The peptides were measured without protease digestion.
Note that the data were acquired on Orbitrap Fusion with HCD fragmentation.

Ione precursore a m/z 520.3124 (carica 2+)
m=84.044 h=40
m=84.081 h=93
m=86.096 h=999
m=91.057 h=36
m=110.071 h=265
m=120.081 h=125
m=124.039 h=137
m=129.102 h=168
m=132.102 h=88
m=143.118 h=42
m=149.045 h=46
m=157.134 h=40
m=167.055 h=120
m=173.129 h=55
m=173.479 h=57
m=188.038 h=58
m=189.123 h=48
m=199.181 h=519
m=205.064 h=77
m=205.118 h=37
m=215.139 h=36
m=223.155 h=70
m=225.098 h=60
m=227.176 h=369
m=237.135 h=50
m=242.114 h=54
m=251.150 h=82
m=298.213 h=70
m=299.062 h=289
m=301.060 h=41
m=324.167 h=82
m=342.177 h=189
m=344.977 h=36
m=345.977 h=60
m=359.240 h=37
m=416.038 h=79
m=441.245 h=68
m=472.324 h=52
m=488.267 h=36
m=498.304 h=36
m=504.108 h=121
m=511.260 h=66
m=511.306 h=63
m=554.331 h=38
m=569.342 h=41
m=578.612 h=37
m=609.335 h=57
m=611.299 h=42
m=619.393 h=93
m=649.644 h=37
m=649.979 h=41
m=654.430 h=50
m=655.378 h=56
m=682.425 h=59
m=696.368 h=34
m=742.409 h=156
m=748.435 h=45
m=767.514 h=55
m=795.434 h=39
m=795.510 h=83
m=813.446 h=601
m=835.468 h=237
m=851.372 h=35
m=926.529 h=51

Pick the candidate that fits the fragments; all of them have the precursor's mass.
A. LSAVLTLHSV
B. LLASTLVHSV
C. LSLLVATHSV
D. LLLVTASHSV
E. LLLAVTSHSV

Option B, LLASTLVHSV.

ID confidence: 0.99
Peak identities: 86.096 immonium L/I; 110.071 immonium H; 199.181 a2+; 205.118 y2+; 215.139 int. TL; 225.098 int. HS; 227.176 b2+; 237.135 int. VH; 298.213 b3+; 324.167 y3-H2O+; 342.177 y3+; 441.245 y4+; 511.306 p-H2O++; 554.331 y5+; 655.378 y6+; 742.409 y7+; 795.434 y8-H2O+; 813.446 y8+; 926.529 y9+
Likely also present: GM[+15.9949]SEFLRAL (2+, m/z 520.27): 132.102 y1+; 205.064 b2+; 359.240 y3+; 472.324 y4+; 619.393 y5+; 748.435 y6+; 835.468 y7+